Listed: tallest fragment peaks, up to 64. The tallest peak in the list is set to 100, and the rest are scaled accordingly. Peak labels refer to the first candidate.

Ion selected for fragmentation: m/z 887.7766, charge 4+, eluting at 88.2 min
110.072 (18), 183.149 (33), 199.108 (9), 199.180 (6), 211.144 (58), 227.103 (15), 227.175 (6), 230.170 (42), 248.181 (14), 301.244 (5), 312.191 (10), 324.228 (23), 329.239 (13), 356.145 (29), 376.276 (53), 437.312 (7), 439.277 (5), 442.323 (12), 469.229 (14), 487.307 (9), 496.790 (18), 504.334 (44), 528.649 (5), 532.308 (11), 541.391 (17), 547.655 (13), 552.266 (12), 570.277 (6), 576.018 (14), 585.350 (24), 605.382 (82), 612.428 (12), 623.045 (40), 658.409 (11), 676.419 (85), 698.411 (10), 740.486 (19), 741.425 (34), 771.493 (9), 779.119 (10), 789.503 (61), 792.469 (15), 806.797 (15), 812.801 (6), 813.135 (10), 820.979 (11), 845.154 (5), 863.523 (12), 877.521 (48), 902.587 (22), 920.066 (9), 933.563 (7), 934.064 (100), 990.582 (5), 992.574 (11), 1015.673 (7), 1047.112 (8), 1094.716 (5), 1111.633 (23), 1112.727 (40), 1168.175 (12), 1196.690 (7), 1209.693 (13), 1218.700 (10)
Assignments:
y1	376.276
y2	504.334
y3	605.382
y4	676.419
y5	789.503
y6	902.587
y7	1015.673
y8	1112.727
b1	329.239
b2	442.323
b3	541.391
b4	612.428
b5	740.486
b6²⁺	439.277
b7	992.574
b7²⁺	496.790
b8²⁺	532.308
b10²⁺	792.469
b10³⁺	528.649
b11²⁺	820.979
b11³⁺	547.655
b12³⁺	585.350
b13²⁺	934.064
b13³⁺	623.045
b15²⁺	1047.112
b15³⁺	698.411
b16²⁺	1111.633
b16³⁺	741.425
b17²⁺	1168.175
b17³⁺	779.119
b18²⁺	1218.700
b18³⁺	812.801
b19³⁺	845.154
y2-NH3	487.307
y4-H2O	658.409
y5-H2O	771.493
y8-H2O	1094.716
a1	301.244
int. LP-CO	183.149
int. TP	199.108
int. LL-CO	199.180
int. LP	211.144
int. PE	227.103
int. LL	227.175
int. LTP	312.191
int. LLP	324.228
int. PEE	356.145
int. PLIL	437.312
int. LPEE	469.229
int. PEELT	570.277
Imm-H	110.072
whole tag	230.170
b18³⁺ M+1	813.135
Rank 1: [TMT6plex]-VLVAQHDAYK[TMT6plex]GLLPEELTPLILATQK[TMT6plex] (very strong, 99%)
Modifications: a TMT 6/10/11-plex tag on the N-terminus, a TMT 6/10/11-plex tag on K10 and a TMT 6/10/11-plex tag on K26; Intensity explained: 88%; Bond coverage: 23 of 25; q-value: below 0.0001; Stretches of unproven order: Y9-K10, P14-E15

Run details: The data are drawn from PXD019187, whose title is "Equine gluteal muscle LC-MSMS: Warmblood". Sample origin: Equus caballus. The sample: strain: Warmblood; material: gluteus medius muscle; mixed groups: myofibrillar myopathy and control horses in one TMT10 set; extract: RIPA buffer protein extract, tryptic peptides. Digestion was done with trypsin. Acquisition was done on Q Exactive HF.